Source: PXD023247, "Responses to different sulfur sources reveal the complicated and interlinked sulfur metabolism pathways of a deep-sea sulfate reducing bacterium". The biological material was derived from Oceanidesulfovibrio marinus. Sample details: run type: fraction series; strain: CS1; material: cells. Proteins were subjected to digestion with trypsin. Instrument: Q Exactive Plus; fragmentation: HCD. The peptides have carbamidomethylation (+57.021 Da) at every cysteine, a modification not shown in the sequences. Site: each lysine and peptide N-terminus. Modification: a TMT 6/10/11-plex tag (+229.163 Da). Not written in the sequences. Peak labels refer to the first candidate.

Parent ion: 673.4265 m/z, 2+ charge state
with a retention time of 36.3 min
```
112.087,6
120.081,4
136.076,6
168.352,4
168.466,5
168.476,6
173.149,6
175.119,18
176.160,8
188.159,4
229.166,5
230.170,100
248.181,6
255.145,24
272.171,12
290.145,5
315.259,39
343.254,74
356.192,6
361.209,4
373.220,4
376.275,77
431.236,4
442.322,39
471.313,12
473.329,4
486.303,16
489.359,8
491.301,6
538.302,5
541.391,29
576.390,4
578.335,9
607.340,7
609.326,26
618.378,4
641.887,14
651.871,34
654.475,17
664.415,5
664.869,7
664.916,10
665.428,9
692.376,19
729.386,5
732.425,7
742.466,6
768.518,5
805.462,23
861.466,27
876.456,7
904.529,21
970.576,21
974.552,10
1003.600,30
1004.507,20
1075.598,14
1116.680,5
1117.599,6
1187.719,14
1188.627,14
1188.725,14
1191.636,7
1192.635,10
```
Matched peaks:
y1+ +K 376.28
y2+ +D 491.30
y3+ +S 578.34
y4+ +N 692.38
y5+ +L 805.46
y6+ +V 904.53
y7+ +V 1003.60
b1+ +I 343.25
b2+ +V 442.32
b3+ +V 541.39
b4+ +L 654.48
b5+ +N 768.52
b7+ +SD 970.58
a1+ 315.26
parent-H2O++ 664.42
parent-NH3++ 664.92
tag ion 230.17
ID: IVVLNSDK [99%]
Formula: C55[13C]8H110N12[15N]2O17; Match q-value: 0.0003; Source protein: Uncharacterized protein (DQK91_00650, A0A6P1ZPL1); Species: Oceanidesulfovibrio marinus; Neutral mass: 1344.838 Da; Order not shown by the fragments: none
Likely co-fragmented peptide: IQFNEITPR [z=2] - y1+ 175.12, y2+ 272.17, y3+ 373.22, b2+ 471.31, y4+ 486.30, b3+ 618.38, y6+ 729.39, b4+ 732.43, b5+ 861.47, y7+ 876.46, b6+ 974.55, b7+ 1075.60